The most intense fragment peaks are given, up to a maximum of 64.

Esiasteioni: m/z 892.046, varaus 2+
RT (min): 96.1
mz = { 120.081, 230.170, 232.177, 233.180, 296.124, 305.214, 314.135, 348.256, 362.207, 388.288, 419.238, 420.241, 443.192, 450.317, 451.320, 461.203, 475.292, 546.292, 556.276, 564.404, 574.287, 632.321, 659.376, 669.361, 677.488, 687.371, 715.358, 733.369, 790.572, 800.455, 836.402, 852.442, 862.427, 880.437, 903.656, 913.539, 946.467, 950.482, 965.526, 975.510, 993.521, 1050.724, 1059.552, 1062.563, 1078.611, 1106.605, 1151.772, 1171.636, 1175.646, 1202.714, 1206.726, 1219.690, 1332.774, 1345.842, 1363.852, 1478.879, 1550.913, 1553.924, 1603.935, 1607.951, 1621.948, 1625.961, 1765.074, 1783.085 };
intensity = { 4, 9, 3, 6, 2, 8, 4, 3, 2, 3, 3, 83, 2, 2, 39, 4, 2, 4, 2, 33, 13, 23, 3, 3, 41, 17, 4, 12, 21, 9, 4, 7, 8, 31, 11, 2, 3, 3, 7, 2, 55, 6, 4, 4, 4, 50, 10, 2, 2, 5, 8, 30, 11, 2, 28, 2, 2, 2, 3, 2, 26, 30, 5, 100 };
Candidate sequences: {"[+304.2071]-DPDTFLIIIK[+304.2071]": "99%"}
Formula: C72[13C]14H141N13[15N]4O22
Explained intensity: 81%
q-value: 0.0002
Protein: 3-hydroxyisobutyryl-CoA hydrolase, mitochondrial (Hibch, Q5XIE6)
What each peak is:
| m/z | ion |
|---|---|
| 120.081 | imm(F) |
| 296.124 | internal-PDT-H2O |
| 305.214 | whole tag |
| 314.135 | internal-PDT |
| 362.207 | internal-TFL |
| 420.241 | b1 |
| 451.320 | y1 |
| 461.203 | internal-PDTF |
| 475.292 | internal-TFLI |
| 564.404 | y2 |
| 574.287 | internal-PDTFL |
| 632.321 | b3 |
| 677.488 | y3 |
| 687.371 | internal-PDTFLI |
| 715.358 | b4-H2O |
| 733.369 | b4 |
| 790.572 | y4 |
| 852.442 | a5 |
| 862.427 | b5-H2O |
| 880.437 | b5 |
| 903.656 | y5 |
| 965.526 | a6 |
| 975.510 | b6-H2O |
| 993.521 | b6 |
| 1050.724 | y6 |
| 1078.611 | a7 |
| 1106.605 | b7 |
| 1151.772 | y7 |
| 1219.690 | b8 |
| 1332.774 | b9 |
| 1345.842 | y9-H2O |
| 1363.852 | y9 |
| 1783.085 | precursor |

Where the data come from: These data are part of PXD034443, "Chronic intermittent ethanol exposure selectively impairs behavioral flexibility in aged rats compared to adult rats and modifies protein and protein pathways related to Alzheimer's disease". Sample: Rattus norvegicus. Sample conditions: material: hippocampus; time: aged (70 weeks old at start); tmt mix: ethanol gavage and water gavage rats; fraction: 10. The digesting enzyme was trypsin. The peptides were measured on Q Exactive HF.